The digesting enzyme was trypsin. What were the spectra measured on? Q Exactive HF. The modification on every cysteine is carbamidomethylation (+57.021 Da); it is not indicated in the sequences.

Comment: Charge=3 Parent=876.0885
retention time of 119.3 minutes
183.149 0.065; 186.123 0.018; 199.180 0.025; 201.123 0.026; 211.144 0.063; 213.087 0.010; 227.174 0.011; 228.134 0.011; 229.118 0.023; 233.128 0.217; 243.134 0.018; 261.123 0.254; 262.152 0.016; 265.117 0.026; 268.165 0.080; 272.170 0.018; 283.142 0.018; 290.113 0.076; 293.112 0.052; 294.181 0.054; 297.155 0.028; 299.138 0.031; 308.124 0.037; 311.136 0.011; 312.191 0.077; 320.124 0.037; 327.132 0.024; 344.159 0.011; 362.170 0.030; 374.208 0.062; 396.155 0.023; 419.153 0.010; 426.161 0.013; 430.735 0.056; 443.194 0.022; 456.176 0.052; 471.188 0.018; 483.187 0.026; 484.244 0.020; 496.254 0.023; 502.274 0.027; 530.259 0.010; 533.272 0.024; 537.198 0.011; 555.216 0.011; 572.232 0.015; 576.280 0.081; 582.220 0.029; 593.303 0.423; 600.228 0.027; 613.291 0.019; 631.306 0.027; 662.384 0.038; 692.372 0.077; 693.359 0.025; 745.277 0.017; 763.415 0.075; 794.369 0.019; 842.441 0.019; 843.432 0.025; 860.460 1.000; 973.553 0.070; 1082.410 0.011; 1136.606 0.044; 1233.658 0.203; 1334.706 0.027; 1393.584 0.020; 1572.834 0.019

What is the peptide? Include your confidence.
- GSYYEYFGDPLTPYLPAVPSSFR | 99%

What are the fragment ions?
183.149 -> internal-PL-CO, 211.144 -> internal-PL, 213.087 -> internal-DP, 233.128 -> internal-PY-CO, 261.123 -> internal-PY, 265.117 -> internal-YE-CO, 268.165 -> internal-PAV, 283.142 -> internal-YF-CO, 290.113 -> b3-H2O, 293.112 -> internal-YE, 294.181 -> internal-PLT-H2O, 297.155 -> y5²⁺, 299.138 -> internal-YY-CO, 308.124 -> b3, 311.136 -> internal-YF, 312.191 -> internal-PLT, 320.124 -> internal-FGD, 327.132 -> internal-YY, 344.159 -> internal-TPY-H2O, 362.170 -> internal-TPY, 374.208 -> internal-PYL, 430.735 -> y8²⁺, 443.194 -> a4, 456.176 -> internal-YYE, 471.188 -> b4, 483.187 -> internal-YFGD, 496.254 -> y4, 572.232 -> a5, 576.280 -> y5-NH3, 582.220 -> b5-H2O, 593.303 -> y5, 600.228 -> b5, 692.372 -> y6, 745.277 -> b6-H2O, 763.415 -> y7, 842.441 -> y8-H2O, 843.432 -> y8-NH3, 860.460 -> y8, 973.553 -> y9, 1082.410 -> b9, 1136.606 -> y10, 1233.658 -> y11, 1334.706 -> y12, 1393.584 -> b12

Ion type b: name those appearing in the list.
b3, b4, b5, b9 and b12.

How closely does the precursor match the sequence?
Calculated m/z 876.0882 implies an error of +0.3 ppm.